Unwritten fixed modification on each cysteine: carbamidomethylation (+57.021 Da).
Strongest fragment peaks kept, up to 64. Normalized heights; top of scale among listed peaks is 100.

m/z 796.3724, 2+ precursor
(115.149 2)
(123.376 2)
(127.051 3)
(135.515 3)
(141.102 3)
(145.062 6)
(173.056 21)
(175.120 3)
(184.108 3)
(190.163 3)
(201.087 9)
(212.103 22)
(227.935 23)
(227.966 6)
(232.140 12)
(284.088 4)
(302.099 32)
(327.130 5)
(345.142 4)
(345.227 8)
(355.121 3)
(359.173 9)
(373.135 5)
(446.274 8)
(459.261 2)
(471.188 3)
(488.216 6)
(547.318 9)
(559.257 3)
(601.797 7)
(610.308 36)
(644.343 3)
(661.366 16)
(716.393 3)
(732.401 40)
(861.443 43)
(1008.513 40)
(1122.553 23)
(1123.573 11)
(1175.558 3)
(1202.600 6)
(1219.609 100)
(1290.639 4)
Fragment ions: 175.120 (y1), 232.140 (y2), 345.227 (y3), 446.274 (y4), 547.318 (y5), 661.366 (y6), 732.401 (y7), 861.443 (y8), 1008.513 (y9), 1122.553 (y10), 1219.609 (y11), 610.308 (y11^2), 1290.639 (y12), 173.056 (b2), 302.099 (b3), 373.135 (b4), 644.343 (y6-NH3), 601.797 (y11-NH3^2), 284.088 (b3-H2O), 355.121 (b4-H2O), 145.062 (a2), 345.142 (a4), 184.108 (internal PN-CO), 201.087 (internal EA), 212.103 (internal PN), 359.173 (internal PNF), 488.216 (internal PNFE)
Call: GDEAPNFEANTTIGR (99%)
Modified residues: none; Chemical formula: C66H102N20O26; Monoisotopic mass: 1590.7274 Da; Error: +1.8 ppm; Bond coverage: 13 of 14; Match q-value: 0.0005; Neutral mass: 1590.730 Da; Order not fixed by the main ion series: G1-D2

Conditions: Species in the dataset: Mus musculus and Heterocephalus glaber. Recorded for this sample: extract: in-gel tryptic digest. Proteins were proteolysed with trypsin. Instrument used: Orbitrap Exploris 480. Fragmentation used: HCD.